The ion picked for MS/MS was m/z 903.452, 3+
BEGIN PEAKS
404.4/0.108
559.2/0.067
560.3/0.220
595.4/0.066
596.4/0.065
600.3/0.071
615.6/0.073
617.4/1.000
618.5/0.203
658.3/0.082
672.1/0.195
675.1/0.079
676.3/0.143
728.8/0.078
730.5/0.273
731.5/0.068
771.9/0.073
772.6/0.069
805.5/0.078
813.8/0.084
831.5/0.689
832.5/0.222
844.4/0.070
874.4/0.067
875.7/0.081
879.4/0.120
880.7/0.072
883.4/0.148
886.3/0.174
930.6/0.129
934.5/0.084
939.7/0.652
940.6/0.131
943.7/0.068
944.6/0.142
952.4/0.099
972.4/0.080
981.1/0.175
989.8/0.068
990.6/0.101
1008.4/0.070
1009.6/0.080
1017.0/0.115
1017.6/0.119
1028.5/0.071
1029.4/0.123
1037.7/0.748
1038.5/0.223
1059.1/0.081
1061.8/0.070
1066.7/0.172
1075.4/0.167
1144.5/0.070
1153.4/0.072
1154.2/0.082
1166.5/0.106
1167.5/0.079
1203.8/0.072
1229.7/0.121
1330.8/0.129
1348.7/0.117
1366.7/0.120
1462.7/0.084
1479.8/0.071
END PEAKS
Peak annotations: 404.4 is y3, 560.3 is y5, 617.4 is y6, 730.5 is y7, 831.5 is y8, 944.6 is y9, 1229.7 is y12, 615.6 is y12 2+, 672.1 is y13 2+, 771.9 is y15 2+, 879.4 is y17 2+, 943.7 is y18 2+, 1017.0 is y19 2+, 1066.7 is y20 2+, 676.3 is b7, 952.4 is b9, 1166.5 is b11, 1366.7 is b13, 1479.8 is b14, 883.4 is b17 2+, 939.7 is b18 2+, 1075.4 is b21 2+, 1153.4 is b23 2+, 600.3 is y6-NH3, 559.2 is b6-H2O, 658.3 is b7-H2O, 934.5 is b9-H2O, 1348.7 is b13-H2O, 930.6 is b18-H2O 2+, 981.1 is b19-H2O 2+, 1037.7 is b20-H2O 2+, 618.5 is y6 isotope, 832.5 is y8 isotope, 1167.5 is b11 isotope
Call: ESSDGTVFETLSILGNNITIGGVDNR (near certain, 99%)
Explained intensity: 72%
Bond coverage: 13 of 25
Residues whose order the peaks leave open: E1-T6, T10-L11, S12-I13, G15-N17, G22-V23, D24-R26

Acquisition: The study's record names Bathymodiolus thermophilus and Bathymodiolus azoricus. Conditions of this sample: material: gill tissue. The digestion used trypsin. MS2 resolution: low (0.5 m/z tolerance).